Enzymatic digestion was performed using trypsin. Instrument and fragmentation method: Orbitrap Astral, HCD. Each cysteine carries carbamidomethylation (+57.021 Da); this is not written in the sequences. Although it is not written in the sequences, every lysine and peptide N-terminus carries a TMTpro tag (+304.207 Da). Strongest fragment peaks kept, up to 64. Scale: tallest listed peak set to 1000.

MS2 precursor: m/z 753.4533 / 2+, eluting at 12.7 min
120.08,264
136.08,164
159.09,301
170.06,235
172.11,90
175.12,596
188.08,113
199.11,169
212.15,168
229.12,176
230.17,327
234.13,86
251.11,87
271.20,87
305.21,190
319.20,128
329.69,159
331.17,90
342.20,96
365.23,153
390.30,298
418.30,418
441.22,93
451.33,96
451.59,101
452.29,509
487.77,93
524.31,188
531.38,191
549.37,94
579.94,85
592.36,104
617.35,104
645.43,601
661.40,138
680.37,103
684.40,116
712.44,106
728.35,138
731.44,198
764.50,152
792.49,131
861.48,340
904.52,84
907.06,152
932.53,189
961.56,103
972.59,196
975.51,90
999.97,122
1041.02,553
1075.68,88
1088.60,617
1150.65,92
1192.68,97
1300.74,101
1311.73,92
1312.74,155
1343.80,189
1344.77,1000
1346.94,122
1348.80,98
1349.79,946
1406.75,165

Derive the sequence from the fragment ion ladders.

The 2+ precursor at m/z 753.4533 corresponds to a neutral mass of 1504.892 Da.

y series, read from the C-terminus, starting from water plus a proton (19.018):
y1 175.12: +156.10 = R
y 617.35: +442.23 = a stretch that the mass alone does not identify
y 861.48: +244.13 = possibly F + P, or L/I + M
y 975.51: +114.03 = N
y 1088.60: +113.09 = L/I
Last y ion to whole peptide (MH+): 417.30 = L/I with the terminal +304.21

The b ladder begins at 1.007 (a proton) and is read from the N-terminus:
b1 418.30: +417.29 = L/I with the terminal +304.21
b2 531.38: +113.08 = L/I
b3 645.43: +114.05 = N
b4 792.49: +147.06 = F

Given the precursor mass, the b ion at 792.49 and the y ion at 617.35 break bonds that are 97.07 apart: P

So far the sequence reads LLNFP(442.23 Da)R, with masses in place of the unread parts. Read L as L or I.

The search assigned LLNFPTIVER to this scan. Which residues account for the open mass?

442.23 = TIVE (calculated 442.243)
Its calculated mass is 1504.894 Da, and the precursor gives 1504.892.

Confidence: very high
Fragment annotation:
175.12	y1
617.35	y5
861.48	y7
975.51	y8
1088.60	y9
418.30	b1
531.38	b2
645.43	b3
792.49	b4
972.59	b6-H2O
390.30	a1
764.50	a4
342.20	internal IVE
120.08	imm. F
305.21	intact tag